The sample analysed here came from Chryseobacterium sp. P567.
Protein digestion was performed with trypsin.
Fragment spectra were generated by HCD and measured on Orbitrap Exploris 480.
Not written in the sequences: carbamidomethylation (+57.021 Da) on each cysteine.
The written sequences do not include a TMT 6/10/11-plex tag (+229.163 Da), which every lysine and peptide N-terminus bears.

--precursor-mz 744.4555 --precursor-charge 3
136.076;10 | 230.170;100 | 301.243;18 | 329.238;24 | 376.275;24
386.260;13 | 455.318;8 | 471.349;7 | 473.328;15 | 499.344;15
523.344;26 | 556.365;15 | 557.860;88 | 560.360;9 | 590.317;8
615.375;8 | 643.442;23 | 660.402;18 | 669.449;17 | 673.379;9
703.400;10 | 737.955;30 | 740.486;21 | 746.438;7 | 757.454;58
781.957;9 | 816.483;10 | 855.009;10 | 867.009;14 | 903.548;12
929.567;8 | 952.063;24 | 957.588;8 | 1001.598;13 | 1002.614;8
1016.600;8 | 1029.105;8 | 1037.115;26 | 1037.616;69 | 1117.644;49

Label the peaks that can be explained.
376.28 [y1]; 523.34 [y2]; 660.40 [y3]; 757.45 [y4]; 557.86 [y5^2]; 615.38 [y6^2]; 746.44 [y8^2]; 781.96 [y9^2]; 867.01 [y11^2]; 952.06 [y13^2]; 329.24 [b1]; 386.26 [b2]; 499.34 [b3]; 556.37 [b4]; 669.45 [b5]; 740.49 [b6]; 903.55 [b7]; 1002.61 [b8]; 1117.64 [b9]; 737.96 [b10^2]; 855.01 [b12^2]; 301.24 [a1]; 471.35 [a3]; 455.32 [internal KP]; 136.08 [imm. Y]; 230.17 [tag ion]

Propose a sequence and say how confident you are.
VGLGLAYVDKPHFK
Probability: 0.99

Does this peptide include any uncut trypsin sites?
No, none.

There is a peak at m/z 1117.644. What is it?
It is b9 at m/z 1117.644: the first 9 residues (VGLGLAYVD), charge 1+.

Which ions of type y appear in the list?
y1, y2, y3, y4, y5, y6, y8, y9, y11 and y13.